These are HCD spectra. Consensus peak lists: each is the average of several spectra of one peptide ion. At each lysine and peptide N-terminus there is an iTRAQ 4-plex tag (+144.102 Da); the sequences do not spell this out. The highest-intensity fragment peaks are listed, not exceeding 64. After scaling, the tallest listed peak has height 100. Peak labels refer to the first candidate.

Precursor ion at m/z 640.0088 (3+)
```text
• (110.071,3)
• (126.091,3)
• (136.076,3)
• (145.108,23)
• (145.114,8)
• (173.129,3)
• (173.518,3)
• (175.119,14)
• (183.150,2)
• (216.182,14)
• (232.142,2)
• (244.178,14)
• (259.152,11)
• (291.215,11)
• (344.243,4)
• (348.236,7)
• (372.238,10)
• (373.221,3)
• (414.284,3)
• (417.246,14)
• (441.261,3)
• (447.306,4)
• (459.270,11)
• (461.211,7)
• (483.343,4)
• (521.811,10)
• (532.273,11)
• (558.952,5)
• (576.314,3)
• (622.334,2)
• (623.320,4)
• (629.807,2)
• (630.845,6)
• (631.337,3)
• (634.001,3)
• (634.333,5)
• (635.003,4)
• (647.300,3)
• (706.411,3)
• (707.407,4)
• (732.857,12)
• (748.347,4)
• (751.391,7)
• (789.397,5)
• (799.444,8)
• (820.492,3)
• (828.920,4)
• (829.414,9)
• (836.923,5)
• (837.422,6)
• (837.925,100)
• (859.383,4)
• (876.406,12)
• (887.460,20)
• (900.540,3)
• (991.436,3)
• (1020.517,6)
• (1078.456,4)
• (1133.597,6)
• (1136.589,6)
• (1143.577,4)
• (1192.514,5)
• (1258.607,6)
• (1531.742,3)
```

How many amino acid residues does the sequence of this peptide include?
14 residues in total.

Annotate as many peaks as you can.
175.119 y1, 417.246 y3, 532.273 y4, 647.300 y5, 748.347 y6, 876.406 y7, 991.436 y8, 1078.456 y9, 1192.514 y10, 732.857 y11 2+, 789.397 y12 2+, 837.925 y13 2+, 558.952 y13 3+, 244.178 b1, 521.811 b7 2+, 751.391 b11 2+, 859.383 y7-NH3, 828.920 y13-H2O 2+, 829.414 y13-NH3 2+, 216.182 a1, 634.001 p-H2O 3+, 634.333 p-NH3 3+, 483.343 int. PLK, 799.444 int. PLKNSD, 145.108 intact tag

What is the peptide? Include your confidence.
1. VPLKNSDQTDDIER, secure